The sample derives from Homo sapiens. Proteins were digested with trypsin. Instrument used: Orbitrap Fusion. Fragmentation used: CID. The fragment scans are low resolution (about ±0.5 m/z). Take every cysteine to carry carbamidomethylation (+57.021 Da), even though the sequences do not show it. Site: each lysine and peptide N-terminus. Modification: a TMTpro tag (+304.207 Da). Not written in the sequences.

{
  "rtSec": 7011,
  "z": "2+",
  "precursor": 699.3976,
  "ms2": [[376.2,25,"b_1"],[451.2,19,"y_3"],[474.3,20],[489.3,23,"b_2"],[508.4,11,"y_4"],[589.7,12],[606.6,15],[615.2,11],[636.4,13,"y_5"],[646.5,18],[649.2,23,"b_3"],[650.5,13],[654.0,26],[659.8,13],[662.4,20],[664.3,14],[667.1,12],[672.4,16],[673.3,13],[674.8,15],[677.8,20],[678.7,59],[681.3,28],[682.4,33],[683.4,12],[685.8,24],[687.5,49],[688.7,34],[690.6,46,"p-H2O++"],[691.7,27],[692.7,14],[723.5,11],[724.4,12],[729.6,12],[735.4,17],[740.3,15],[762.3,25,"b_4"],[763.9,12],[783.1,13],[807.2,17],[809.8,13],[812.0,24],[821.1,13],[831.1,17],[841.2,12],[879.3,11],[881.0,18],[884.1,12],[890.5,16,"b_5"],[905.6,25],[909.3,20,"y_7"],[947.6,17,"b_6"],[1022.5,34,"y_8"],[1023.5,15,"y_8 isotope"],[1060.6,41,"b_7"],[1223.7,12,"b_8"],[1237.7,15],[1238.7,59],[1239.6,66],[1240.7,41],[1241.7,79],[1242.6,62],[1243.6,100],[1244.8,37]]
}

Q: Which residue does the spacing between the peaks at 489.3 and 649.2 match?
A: With a residue mass of 160.0, cysteine (C) with carbamidomethylation matches the gap of 159.9.

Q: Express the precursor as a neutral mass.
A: With 1.00728 as the proton mass, (m/z − 1.00728) × 2 = 1396.781 Da.

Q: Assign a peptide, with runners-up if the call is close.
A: ALCLQGIYR - 99%